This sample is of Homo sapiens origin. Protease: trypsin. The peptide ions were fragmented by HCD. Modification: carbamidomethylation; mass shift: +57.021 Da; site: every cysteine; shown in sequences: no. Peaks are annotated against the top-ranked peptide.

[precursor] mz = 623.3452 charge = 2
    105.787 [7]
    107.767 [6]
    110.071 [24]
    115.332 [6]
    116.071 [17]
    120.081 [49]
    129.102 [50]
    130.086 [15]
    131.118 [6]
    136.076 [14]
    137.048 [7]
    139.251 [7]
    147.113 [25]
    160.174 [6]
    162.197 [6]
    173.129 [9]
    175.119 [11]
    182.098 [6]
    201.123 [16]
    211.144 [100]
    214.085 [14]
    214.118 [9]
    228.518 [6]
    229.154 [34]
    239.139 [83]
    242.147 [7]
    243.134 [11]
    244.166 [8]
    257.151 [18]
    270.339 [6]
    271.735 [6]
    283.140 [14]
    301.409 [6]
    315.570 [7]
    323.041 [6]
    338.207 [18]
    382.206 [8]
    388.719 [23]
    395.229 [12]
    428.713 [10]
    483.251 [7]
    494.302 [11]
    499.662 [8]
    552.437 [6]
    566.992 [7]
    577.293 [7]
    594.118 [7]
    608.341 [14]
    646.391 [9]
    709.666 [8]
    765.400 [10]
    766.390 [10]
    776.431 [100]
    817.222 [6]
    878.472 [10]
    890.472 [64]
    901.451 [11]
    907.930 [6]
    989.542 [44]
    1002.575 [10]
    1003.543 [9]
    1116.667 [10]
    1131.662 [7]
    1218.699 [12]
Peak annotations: y1 147.11, y3 395.23, y4 494.30, y5 608.34, y7 776.43, y7^2 388.72, y8 890.47, y9 989.54, b2 257.15, y1-H2O 129.10, y1-NH3 130.09, b2-H2O 239.14, b3-H2O 338.21, a1 116.07, a2 229.15, internal-VT-CO 173.13, internal-VT 201.12, internal-VN 214.12, internal-NPA 283.14, internal-VNPA 382.21, imm. F 120.08
Suggested sequence: [Acetyl]-TLVNPANVTFK (confident)
Chemical formula: C57H92N14O17
Backbone bonds with an ion: 7 of 10
Source protein: Acyl-protein thioesterase 1 (LYPLA1, O75608)
Species: Homo sapiens
Order not shown by the fragments: T1-L2, P5-A6, T9-F10